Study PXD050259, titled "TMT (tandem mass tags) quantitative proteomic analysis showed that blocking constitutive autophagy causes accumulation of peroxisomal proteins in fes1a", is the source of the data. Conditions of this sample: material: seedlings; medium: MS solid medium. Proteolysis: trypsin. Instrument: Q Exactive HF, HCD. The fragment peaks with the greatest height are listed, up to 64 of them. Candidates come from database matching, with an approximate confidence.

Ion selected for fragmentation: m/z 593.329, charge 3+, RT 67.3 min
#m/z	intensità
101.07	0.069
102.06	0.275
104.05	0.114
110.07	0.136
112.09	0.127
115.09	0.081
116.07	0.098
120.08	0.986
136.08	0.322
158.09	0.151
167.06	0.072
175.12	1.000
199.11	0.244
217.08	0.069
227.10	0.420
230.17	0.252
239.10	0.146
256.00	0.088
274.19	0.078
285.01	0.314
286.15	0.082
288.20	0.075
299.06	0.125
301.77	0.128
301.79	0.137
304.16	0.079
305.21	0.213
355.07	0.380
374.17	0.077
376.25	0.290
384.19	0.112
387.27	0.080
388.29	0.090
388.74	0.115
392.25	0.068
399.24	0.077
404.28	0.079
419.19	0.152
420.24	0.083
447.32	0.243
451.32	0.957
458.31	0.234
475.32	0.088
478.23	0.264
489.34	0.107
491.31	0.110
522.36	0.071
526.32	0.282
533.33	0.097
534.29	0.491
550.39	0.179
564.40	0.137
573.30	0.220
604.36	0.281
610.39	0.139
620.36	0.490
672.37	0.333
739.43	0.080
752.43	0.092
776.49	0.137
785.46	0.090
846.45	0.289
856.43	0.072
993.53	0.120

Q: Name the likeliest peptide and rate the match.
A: [TMTpro]-SVEPEFIVATPER
Estimated probability: 99%

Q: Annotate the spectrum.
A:
| m/z | ion |
|---|---|
| 102.06 | Imm-E |
| 112.09 | Imm-R-NH3 |
| 120.08 | Imm-F |
| 158.09 | y(1)-NH3 |
| 175.12 | y(1) |
| 286.15 | y(2)-H2O |
| 304.16 | y(2) |
| 305.21 | tag ion |
| 384.19 | y(3)-NH3 |
| 392.25 | b(1) |
| 491.31 | b(2) |
| 573.30 | y(5) |
| 620.36 | b(3) |
| 672.37 | y(6) |
| 785.46 | y(7) |
| 846.45 | b(5) |

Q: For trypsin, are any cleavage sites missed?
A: No, none.